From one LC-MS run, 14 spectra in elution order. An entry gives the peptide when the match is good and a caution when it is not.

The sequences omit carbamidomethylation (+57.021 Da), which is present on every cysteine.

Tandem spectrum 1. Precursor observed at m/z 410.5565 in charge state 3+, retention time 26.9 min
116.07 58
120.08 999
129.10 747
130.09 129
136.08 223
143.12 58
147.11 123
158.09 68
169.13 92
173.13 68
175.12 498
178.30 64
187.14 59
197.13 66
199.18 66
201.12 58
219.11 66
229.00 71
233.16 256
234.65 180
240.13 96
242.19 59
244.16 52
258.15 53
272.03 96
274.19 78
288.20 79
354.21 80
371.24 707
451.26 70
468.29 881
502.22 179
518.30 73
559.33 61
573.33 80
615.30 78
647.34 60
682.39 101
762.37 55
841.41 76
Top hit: FLKEEN[Deamidated]PPVR [firm]
Peaks accounted for:
116.07 58 ?
120.08 999 F immonium
129.10 747 ?
130.09 129 ?
136.08 223 ?
143.12 58 ?
147.11 123 ?
158.09 68 y_1-NH3+
169.13 92 int PV-CO
173.13 68 ?
175.12 498 y_1+
178.30 64 ?
187.14 59 ?
197.13 66 int PV
199.18 66 ?
201.12 58 ?
219.11 66 ?
229.00 71 ?
233.16 256 a_2+
234.65 180 y_4++
240.13 96 int KE-H2O
242.19 59 int LK
244.16 52 ?
258.15 53 int KE
272.03 96 ?
274.19 78 y_2+
288.20 79 ?
354.21 80 y_3-NH3+
371.24 707 y_3+
451.26 70 y_4-NH3+
468.29 881 y_4+
502.22 179 int KEEN[Deamidated]
518.30 73 b_4+
559.33 61 ?
573.33 80 ?
615.30 78 ?
647.34 60 b_5+
682.39 101 ?
762.37 55 b_6+
841.41 76 y_7+

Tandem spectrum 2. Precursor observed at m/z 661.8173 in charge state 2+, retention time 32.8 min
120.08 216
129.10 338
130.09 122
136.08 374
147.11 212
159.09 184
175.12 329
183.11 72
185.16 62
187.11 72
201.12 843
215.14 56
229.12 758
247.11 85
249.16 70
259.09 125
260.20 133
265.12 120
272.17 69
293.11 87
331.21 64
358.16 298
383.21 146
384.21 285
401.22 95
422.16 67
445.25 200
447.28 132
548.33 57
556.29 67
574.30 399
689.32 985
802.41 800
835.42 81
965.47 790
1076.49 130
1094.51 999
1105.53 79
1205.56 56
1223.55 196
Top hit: VEEYLDENGVR [tentative] or VEEYIDENGVR [tentative]
Peaks accounted for, taking the likeliest candidate:
120.08 216 ?
129.10 338 ?
130.09 122 ?
136.08 374 Y immonium
147.11 212 ?
159.09 184 ?
175.12 329 y_1+
183.11 72 ?
185.16 62 ?
187.11 72 ?
201.12 843 a_2+
215.14 56 ?
229.12 758 b_2+
247.11 85 ?
249.16 70 ?
259.09 125 int EE
260.20 133 ?
265.12 120 int EY-CO
272.17 69 ?
293.11 87 int EY
331.21 64 y_3+
358.16 298 b_3+
383.21 146 ?
384.21 285 ?
401.22 95 ?
422.16 67 int EEY
445.25 200 y_4+
447.28 132 ?
548.33 57 ?
556.29 67 y_5-H2O+
574.30 399 y_5+
689.32 985 y_6+
802.41 800 y_7+
835.42 81 ?
965.47 790 y_8+
1076.49 130 ?
1094.51 999 y_9+
1105.53 79 ?
1205.56 56 y_10-H2O+
1223.55 196 y_10+

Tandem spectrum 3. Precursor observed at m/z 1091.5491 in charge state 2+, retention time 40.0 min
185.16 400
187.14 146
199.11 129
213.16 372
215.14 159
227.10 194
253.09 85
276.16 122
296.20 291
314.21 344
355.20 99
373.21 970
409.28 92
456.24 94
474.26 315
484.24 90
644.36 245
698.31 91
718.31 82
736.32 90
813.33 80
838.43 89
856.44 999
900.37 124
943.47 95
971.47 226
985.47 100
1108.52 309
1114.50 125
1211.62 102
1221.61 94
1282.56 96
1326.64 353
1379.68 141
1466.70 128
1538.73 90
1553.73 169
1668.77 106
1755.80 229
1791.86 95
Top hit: unknown

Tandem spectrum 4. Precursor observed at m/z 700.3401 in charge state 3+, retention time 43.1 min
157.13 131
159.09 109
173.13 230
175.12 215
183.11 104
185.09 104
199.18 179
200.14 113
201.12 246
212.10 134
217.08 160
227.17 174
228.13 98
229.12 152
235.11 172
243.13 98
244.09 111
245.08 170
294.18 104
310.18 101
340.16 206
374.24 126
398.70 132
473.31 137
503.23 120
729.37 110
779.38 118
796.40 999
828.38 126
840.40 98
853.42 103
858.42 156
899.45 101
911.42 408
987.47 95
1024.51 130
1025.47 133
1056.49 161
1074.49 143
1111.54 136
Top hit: KKDELDEESLDPNQYFK at M+1 [good]
Peaks accounted for:
157.13 131 ?
159.09 109 ?
173.13 230 int SL-CO
175.12 215 ?
183.11 104 int SL-H2O
185.09 104 ?
199.18 179 ?
200.14 113 ?
201.12 246 int SL
212.10 134 int PN
217.08 160 int ES
227.17 174 ?
228.13 98 ?
229.12 152 int LD
235.11 172 ?
243.13 98 int EL
244.09 111 ?
245.08 170 int DE
294.18 104 y_2+
310.18 101 ?
340.16 206 int PNQ
374.24 126 ?
398.70 132 y_6++
473.31 137 ?
503.23 120 int PNQY
729.37 110 b_6+
779.38 118 y_6-NH3+
796.40 999 y_6+
828.38 126 ?
840.40 98 b_7-H2O+
853.42 103 ?
858.42 156 b_7+
899.45 101 ?
911.42 408 y_7+
987.47 95 b_8+
1024.51 130 y_8+
1025.47 133 ?
1056.49 161 b_9-H2O+
1074.49 143 b_9+
1111.54 136 y_9+

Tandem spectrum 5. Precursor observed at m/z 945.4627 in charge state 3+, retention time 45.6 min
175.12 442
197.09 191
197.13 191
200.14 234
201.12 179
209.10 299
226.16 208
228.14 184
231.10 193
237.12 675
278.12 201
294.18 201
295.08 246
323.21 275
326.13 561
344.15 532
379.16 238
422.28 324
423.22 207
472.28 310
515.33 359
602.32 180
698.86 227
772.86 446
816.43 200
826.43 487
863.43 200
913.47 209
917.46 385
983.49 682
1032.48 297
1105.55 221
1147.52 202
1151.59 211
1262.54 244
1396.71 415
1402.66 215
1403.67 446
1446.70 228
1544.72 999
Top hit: TYNLDFNPPKVPGKDDDTGEDLVQR at M+1 [good]
Peaks accounted for:
175.12 442 y_1+
197.09 191 ?
197.13 191 int VP
200.14 234 int NL-CO
201.12 179 ?
209.10 299 ?
226.16 208 int PK
228.14 184 int NL
231.10 193 ?
237.12 675 a_2+
278.12 201 ?
294.18 201 ?
295.08 246 ?
323.21 275 int PPK
326.13 561 ?
344.15 532 ?
379.16 238 b_3+
422.28 324 int PPKV
423.22 207 ?
472.28 310 ?
515.33 359 y_4+
602.32 180 ?
698.86 227 ?
772.86 446 y_14++
816.43 200 y_7+
826.43 487 ?
863.43 200 ?
913.47 209 ?
917.46 385 y_8+
983.49 682 y_18++
1032.48 297 y_9+
1105.55 221 y_20-NH3++
1147.52 202 y_10+
1151.59 211 ?
1262.54 244 y_11+
1396.71 415 ?
1402.66 215 ?
1403.67 446 ?
1446.70 228 ?
1544.72 999 y_14+

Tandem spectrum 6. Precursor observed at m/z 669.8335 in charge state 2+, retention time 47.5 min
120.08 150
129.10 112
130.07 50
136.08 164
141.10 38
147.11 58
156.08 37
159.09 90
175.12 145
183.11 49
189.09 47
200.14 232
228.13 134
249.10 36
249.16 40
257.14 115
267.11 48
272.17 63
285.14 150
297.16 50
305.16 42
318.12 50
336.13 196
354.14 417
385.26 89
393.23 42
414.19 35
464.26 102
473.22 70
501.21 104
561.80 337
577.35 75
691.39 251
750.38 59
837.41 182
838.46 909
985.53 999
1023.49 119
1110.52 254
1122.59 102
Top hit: SEHFFNLAAFR [firm]
Peaks accounted for:
120.08 150 F immonium
129.10 112 ?
130.07 50 ?
136.08 164 ?
141.10 38 ?
147.11 58 ?
156.08 37 ?
159.09 90 ?
175.12 145 y_1+
183.11 49 ?
189.09 47 a_2+
200.14 232 int NL-CO
228.13 134 int NL
249.10 36 int EH-H2O
249.16 40 ?
257.14 115 int HF-CO
267.11 48 int EH
272.17 63 ?
285.14 150 int HF
297.16 50 ?
305.16 42 y_2-NH3+
318.12 50 ?
336.13 196 b_3-H2O+
354.14 417 b_3+
385.26 89 ?
393.23 42 y_3+
414.19 35 ?
464.26 102 y_4+
473.22 70 a_4+
501.21 104 b_4+
561.80 337 y_9++
577.35 75 y_5+
691.39 251 y_6+
750.38 59 ?
837.41 182 ?
838.46 909 y_7+
985.53 999 y_8+
1023.49 119 ?
1110.52 254 ?
1122.59 102 y_9+

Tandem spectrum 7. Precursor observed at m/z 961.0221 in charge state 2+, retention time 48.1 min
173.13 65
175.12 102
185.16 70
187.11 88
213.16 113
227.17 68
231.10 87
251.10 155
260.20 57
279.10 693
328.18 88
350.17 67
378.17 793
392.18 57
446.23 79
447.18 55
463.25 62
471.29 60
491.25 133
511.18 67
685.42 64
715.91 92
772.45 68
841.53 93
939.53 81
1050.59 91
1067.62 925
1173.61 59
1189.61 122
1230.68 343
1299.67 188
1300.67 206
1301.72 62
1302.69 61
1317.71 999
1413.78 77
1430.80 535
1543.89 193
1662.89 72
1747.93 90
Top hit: no peptide assigned

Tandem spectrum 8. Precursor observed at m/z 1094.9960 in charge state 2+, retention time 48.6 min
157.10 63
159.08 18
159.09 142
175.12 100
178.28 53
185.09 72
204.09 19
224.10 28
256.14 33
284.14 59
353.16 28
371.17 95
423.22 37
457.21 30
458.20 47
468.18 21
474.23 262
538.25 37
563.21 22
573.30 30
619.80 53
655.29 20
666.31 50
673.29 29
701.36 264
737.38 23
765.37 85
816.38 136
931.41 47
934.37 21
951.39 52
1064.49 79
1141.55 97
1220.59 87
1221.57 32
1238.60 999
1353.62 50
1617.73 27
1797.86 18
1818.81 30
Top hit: none found

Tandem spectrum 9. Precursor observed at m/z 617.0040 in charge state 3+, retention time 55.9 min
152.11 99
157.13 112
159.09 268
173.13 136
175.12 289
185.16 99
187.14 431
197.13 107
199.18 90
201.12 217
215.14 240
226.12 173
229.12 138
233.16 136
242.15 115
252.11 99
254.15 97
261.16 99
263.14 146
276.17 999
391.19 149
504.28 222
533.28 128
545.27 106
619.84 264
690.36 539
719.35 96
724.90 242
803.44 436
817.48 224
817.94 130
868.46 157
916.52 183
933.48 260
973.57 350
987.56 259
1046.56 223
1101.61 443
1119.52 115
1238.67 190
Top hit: unassigned

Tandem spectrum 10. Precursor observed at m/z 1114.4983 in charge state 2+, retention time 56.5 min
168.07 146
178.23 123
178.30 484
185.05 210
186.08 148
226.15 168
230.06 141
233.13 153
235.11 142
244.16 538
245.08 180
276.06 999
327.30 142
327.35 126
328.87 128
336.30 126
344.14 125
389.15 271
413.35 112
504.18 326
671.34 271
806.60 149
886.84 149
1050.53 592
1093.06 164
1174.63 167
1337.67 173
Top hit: CDIDEEEYGIYAVTYYPK [good]
Peaks accounted for:
168.07 146 ?
178.23 123 ?
178.30 484 ?
185.05 210 ?
186.08 148 ?
226.15 168 y_2-H2O+
230.06 141 ?
233.13 153 ?
235.11 142 int YA
244.16 538 y_2+
245.08 180 int DE
276.06 999 b_2+
327.30 142 ?
327.35 126 ?
328.87 128 ?
336.30 126 ?
344.14 125 int DID
389.15 271 b_3+
413.35 112 ?
504.18 326 b_4+
671.34 271 y_5+
806.60 149 ?
886.84 149 ?
1050.53 592 ?
1093.06 164 ?
1174.63 167 ?
1337.67 173 y_11+

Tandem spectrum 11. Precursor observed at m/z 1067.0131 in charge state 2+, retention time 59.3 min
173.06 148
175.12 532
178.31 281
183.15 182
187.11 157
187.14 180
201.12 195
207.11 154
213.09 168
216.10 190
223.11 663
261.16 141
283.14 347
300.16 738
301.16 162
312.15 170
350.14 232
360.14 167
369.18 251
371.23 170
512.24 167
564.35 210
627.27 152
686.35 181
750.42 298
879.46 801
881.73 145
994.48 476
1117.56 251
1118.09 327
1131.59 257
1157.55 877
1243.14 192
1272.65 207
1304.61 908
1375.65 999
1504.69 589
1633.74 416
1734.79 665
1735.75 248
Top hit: VADVIEEAFYDEGEYIIR at M+2 [good]
Peaks accounted for:
173.06 148 ?
175.12 532 y_1+
178.31 281 ?
183.15 182 ?
187.11 157 ?
187.14 180 ?
201.12 195 ?
207.11 154 ?
213.09 168 ?
216.10 190 ?
223.11 663 ?
261.16 141 ?
283.14 347 ?
300.16 738 ?
301.16 162 ?
312.15 170 ?
350.14 232 int GEY
360.14 167 ?
369.18 251 ?
371.23 170 ?
512.24 167 ?
564.35 210 y_4+
627.27 152 ?
686.35 181 ?
750.42 298 y_6+
879.46 801 y_7+
881.73 145 ?
994.48 476 y_8+
1117.56 251 ?
1118.09 327 ?
1131.59 257 ?
1157.55 877 y_9+
1243.14 192 ?
1272.65 207 ?
1304.61 908 y_10+
1375.65 999 y_11+
1504.69 589 y_12+
1633.74 416 y_13+
1734.79 665 ?
1735.75 248 ?

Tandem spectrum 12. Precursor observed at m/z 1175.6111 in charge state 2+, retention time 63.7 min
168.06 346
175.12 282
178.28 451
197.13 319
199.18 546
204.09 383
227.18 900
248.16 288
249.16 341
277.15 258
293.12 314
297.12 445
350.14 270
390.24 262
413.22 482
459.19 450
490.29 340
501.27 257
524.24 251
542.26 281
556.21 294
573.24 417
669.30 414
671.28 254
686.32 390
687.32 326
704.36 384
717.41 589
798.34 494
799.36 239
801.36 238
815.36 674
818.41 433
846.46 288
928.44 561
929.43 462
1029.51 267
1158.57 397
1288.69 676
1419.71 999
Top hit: ILYEGQNIMIPTMENLE[Methyl]VTK [good]
Peaks accounted for:
168.06 346 ?
175.12 282 ?
178.28 451 ?
197.13 319 ?
199.18 546 a_2+
204.09 383 ?
227.18 900 b_2+
248.16 288 y_2+
249.16 341 int LY-CO
277.15 258 int LY
293.12 314 ?
297.12 445 ?
350.14 270 int YEG
390.24 262 b_3+
413.22 482 int GQNI
459.19 450 int PTME
490.29 340 y_4+
501.27 257 b_4-H2O+
524.24 251 ?
542.26 281 ?
556.21 294 ?
573.24 417 int PTMEN
669.30 414 ?
671.28 254 ?
686.32 390 ?
687.32 326 ?
704.36 384 b_6+
717.41 589 y_6+
798.34 494 ?
799.36 239 ?
801.36 238 b_7-NH3+
815.36 674 ?
818.41 433 b_7+
846.46 288 y_7+
928.44 561 ?
929.43 462 ?
1029.51 267 ?
1158.57 397 b_10-NH3+
1288.69 676 y_11+
1419.71 999 y_12+

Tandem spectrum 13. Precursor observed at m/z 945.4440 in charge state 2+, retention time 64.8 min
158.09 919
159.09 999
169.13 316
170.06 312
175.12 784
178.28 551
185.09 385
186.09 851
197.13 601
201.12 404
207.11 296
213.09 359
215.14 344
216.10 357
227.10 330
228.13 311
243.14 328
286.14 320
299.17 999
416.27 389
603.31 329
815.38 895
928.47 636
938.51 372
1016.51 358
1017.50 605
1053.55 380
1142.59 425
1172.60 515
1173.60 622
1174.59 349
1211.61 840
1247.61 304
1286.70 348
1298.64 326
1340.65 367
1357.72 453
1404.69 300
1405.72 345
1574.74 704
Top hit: WESFQ[Deamidated]GTDVQLEFFR [fair]
Peaks accounted for:
158.09 919 y_1-NH3+
159.09 999 W immonium
169.13 316 ?
170.06 312 ?
175.12 784 y_1+
178.28 551 ?
185.09 385 ?
186.09 851 ?
197.13 601 ?
201.12 404 ?
207.11 296 ?
213.09 359 ?
215.14 344 ?
216.10 357 ?
227.10 330 ?
228.13 311 ?
243.14 328 ?
286.14 320 ?
299.17 999 ?
416.27 389 ?
603.31 329 ?
815.38 895 ?
928.47 636 ?
938.51 372 y_7+
1016.51 358 ?
1017.50 605 ?
1053.55 380 y_8+
1142.59 425 ?
1172.60 515 ?
1173.60 622 ?
1174.59 349 ?
1211.61 840 y_10+
1247.61 304 ?
1286.70 348 ?
1298.64 326 ?
1340.65 367 y_11+
1357.72 453 ?
1404.69 300 ?
1405.72 345 ?
1574.74 704 y_13+

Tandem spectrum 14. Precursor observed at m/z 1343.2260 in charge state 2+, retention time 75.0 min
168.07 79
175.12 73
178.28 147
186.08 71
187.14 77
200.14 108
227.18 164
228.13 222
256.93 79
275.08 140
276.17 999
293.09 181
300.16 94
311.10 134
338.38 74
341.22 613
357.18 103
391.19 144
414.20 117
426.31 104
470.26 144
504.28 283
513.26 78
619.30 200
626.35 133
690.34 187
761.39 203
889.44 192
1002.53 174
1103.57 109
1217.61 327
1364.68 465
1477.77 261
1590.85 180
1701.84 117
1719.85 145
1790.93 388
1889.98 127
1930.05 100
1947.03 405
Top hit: LINIEGVGVAELLFNTIQAADIDTR [firm]
Peaks accounted for:
168.07 79 ?
175.12 73 y_1+
178.28 147 ?
186.08 71 ?
187.14 77 ?
200.14 108 int IN-CO
227.18 164 b_2+
228.13 222 int IN
256.93 79 ?
275.08 140 ?
276.17 999 y_2+
293.09 181 ?
300.16 94 int IEG
311.10 134 ?
338.38 74 ?
341.22 613 b_3+
357.18 103 int NIE
391.19 144 y_3+
414.20 117 int NIEG
426.31 104 ?
470.26 144 int INIE
504.28 283 y_4+
513.26 78 ?
619.30 200 y_5+
626.35 133 ?
690.34 187 y_6+
761.39 203 y_7+
889.44 192 y_8+
1002.53 174 y_9+
1103.57 109 y_10+
1217.61 327 y_11+
1364.68 465 y_12+
1477.77 261 y_13+
1590.85 180 y_14+
1701.84 117 ?
1719.85 145 ?
1790.93 388 y_16+
1889.98 127 y_17+
1930.05 100 ?
1947.03 405 y_18+

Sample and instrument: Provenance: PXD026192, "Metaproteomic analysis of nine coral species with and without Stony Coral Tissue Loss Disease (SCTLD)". The sample: organism: Meandrina meandrites; material: coral nubbin (tissue with skeleton). Enzyme used for proteolysis: trypsin. For these measurements the instrument was Orbitrap Fusion Lumos.